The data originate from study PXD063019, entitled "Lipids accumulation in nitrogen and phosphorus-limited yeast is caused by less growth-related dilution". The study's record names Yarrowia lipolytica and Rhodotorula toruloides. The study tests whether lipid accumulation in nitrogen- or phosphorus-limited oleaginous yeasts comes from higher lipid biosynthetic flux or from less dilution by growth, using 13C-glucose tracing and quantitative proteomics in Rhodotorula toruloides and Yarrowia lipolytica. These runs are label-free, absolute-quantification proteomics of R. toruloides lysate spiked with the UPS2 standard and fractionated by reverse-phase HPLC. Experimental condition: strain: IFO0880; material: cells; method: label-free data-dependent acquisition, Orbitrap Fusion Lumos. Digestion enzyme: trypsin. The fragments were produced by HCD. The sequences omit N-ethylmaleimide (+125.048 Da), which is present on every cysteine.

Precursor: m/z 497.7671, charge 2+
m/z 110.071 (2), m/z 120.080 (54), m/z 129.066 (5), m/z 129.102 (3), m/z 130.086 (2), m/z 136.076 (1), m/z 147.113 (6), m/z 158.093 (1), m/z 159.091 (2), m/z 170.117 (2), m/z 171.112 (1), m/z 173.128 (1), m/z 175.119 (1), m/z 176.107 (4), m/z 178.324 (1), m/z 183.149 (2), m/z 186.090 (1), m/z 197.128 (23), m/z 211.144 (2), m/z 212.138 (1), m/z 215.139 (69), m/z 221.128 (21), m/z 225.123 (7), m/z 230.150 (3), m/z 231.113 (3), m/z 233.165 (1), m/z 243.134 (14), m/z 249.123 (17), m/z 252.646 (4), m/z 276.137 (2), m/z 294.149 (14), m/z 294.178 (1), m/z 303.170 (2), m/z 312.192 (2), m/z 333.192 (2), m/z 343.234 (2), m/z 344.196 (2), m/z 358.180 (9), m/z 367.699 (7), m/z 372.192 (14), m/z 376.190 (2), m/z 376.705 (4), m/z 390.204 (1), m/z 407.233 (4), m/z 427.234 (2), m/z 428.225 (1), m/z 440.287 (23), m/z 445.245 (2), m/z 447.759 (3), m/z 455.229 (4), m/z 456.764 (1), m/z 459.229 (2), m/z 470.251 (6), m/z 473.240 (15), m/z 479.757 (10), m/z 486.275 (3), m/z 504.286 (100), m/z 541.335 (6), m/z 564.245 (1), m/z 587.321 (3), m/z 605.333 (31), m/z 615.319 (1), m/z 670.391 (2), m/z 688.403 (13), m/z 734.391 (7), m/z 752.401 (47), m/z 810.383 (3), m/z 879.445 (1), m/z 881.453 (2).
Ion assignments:
| m/z | ion |
|---|---|
| 147.113 | y1 |
| 294.149 | y2 |
| 407.233 | y3 |
| 504.286 | y4 |
| 252.646 | y4(2+) |
| 605.333 | y5 |
| 303.170 | y5(2+) |
| 752.401 | y6 |
| 376.705 | y6(2+) |
| 243.134 | b2 |
| 390.204 | b3 |
| 129.102 | y1-H2O |
| 130.086 | y1-NH3 |
| 230.150 | y2-CH4SO |
| 276.137 | y2-H2O |
| 343.234 | y3-CH4SO |
| 440.287 | y4-CH4SO |
| 486.275 | y4-H2O |
| 541.335 | y5-CH4SO |
| 587.321 | y5-H2O |
| 688.403 | y6-CH4SO |
| 734.391 | y6-H2O |
| 367.699 | y6-H2O(2+) |
| 225.123 | b2-H2O |
| 372.192 | b3-H2O |
| 473.240 | b4-H2O |
| 215.139 | a2 |
| 183.149 | int. PL-CO |
| 211.144 | int. PL |
| 221.128 | int. FT-CO |
| 231.113 | int. FT-H2O |
| 249.123 | int. FT |
| 312.192 | int. TPL |
| 358.180 | int. PLM(+15.99) |
| 459.229 | int. TPLM(+15.99) |
| 120.080 | immonium F |
Candidate sequences: {"EIFTPLM(+15.99)K": "almost certain"}
Precursor mass error: -0.9 ppm; Share of listed intensity explained: 85%; Cleavages seen: 6 of 7; Neutral mass: 993.520 Da